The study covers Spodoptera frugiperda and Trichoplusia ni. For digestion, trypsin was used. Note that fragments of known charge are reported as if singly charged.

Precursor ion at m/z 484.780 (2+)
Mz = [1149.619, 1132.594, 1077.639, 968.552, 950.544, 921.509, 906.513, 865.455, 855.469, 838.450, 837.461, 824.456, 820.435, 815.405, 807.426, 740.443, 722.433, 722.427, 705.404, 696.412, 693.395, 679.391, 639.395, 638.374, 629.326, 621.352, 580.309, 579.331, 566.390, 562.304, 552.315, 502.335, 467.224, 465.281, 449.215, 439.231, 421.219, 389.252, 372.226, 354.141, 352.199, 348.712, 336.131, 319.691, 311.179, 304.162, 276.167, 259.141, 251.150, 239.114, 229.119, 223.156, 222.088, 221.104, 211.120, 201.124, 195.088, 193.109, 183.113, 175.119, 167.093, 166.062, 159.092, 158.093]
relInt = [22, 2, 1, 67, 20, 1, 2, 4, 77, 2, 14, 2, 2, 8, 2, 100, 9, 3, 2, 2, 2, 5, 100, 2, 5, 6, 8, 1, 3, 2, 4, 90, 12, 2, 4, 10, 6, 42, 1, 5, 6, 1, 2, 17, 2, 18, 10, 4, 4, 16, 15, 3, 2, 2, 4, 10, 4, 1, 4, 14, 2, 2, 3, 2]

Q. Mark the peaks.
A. 175.119 y1 +R, 276.167 y2 +T, 389.252 y3 +L, 502.335 y4 +L, 639.395 y5 +H, 740.443 y6 +T, 855.469 y7 +D, 229.119 b2 +LD, 467.224 b4 +TH, 580.309 b5 +L, 693.395 b6 +L, 158.093 y1-17, 259.141 y2-17, 372.226 y3-17, 722.433 y6-18, 837.461 y7-18, 838.450 y7-17, 449.215 b4-18, 562.304 b5-18, 201.124 a2, 439.231 a4, 552.315 a5, 968.552 parent, 211.120 int(TH-28), 221.104 int(TH-18), 223.156 int(HL-28), 239.114 int(TH), 251.150 int(HL), 336.131 int(DTH-18), 352.199 int(THL), 354.141 int(DTH), 465.281 int(THLL)

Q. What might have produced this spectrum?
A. LDTHLLTR
Certainty: 99%
Could also be: n/a

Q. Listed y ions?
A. y1, y2, y3, y4, y5, y6 and y7.

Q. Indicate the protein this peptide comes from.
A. Elongation factor 1-gamma (LOC113496222, A0A7E5VSE4, Trichoplusia ni), residues 140 to 147.